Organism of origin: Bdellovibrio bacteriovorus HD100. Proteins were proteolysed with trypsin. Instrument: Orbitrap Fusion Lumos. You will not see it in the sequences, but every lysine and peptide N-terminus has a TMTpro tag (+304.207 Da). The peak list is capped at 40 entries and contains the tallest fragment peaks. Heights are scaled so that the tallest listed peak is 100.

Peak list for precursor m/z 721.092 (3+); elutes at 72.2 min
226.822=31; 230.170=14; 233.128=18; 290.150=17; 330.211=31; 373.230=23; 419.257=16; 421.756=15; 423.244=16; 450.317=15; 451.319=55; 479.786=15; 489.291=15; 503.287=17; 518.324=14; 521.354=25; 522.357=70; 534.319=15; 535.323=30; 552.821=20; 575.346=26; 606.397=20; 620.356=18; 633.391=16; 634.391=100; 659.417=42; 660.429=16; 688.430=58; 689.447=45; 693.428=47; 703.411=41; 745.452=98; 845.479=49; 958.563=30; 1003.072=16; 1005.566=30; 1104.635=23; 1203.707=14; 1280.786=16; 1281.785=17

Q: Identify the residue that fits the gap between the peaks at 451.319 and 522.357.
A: The gap amounts to 71.038; the matching residue is alanine (A) at residue mass 71.037.

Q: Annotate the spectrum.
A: 745.452 -> b5, 522.357 -> y2, 688.430 -> b4, 451.319 -> y1, 845.479 -> y5, 659.417 -> y3, 330.211 -> y3^2, 958.563 -> y6, 1005.566 -> b7, 575.346 -> b3, 1104.635 -> b8, 423.244 -> y5^2, 419.257 -> b1, 479.786 -> y6^2, 518.324 -> b2, 1203.707 -> b9

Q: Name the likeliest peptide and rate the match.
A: NVGLGPYVVIGEHAK
Confidence in the match: high, 99%
Other contenders: nothing close

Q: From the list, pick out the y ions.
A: y1, y2, y3, y5 and y6.

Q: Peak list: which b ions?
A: b1, b2, b3, b4, b5, b7, b8 and b9.

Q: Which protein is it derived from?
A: UDP-3-O-acylglucosamine N-acyltransferase (lpxD, Q6MPA8), residues 128 to 142.

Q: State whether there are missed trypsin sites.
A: No missed sites.